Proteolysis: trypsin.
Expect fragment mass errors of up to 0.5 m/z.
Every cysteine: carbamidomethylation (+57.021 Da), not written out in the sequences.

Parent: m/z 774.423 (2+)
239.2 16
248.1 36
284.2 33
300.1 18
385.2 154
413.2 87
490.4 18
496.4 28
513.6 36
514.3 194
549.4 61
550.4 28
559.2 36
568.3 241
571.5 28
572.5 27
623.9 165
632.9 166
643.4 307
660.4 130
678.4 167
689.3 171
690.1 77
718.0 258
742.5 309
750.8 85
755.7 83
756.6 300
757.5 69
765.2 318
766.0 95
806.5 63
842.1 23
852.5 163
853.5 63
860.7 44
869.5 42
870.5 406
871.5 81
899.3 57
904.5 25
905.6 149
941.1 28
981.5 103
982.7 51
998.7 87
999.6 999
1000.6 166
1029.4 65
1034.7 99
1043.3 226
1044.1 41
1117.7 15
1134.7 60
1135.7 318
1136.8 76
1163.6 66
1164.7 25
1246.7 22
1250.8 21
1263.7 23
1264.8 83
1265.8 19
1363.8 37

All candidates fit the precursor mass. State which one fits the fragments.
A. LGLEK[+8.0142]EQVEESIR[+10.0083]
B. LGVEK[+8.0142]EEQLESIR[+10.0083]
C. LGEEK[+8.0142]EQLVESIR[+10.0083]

Answer: A

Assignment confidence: 0.99
Fragment matches:
385.2 → y(3)
514.3 → y(4)
643.4 → y(5)
742.5 → y(6)
870.5 → y(7)
999.6 → y(8)
1135.7 → y(9)
568.3 → y(9)++
1264.8 → y(10)
632.9 → y(10)++
689.3 → y(11)++
718.0 → y(12)++
284.2 → b(3)
413.2 → b(4)
549.4 → b(5)
678.4 → b(6)
806.5 → b(7)
905.6 → b(8)
1034.7 → b(9)
1163.6 → b(10)
1250.8 → b(11)
1363.8 → b(12)
496.4 → y(4)-H2O
852.5 → y(7)-H2O
981.5 → y(8)-H2O
1117.7 → y(9)-H2O
1246.7 → y(10)-H2O
623.9 → y(10)-H2O++
660.4 → b(6)-H2O
765.2 → precursor-H2O++
550.4 → b(5) M+1
871.5 → y(7) M+1
982.7 → y(8)-H2O M+1
1000.6 → y(8) M+1
1136.8 → y(9) M+1
1164.7 → b(10) M+1
1265.8 → y(10) M+1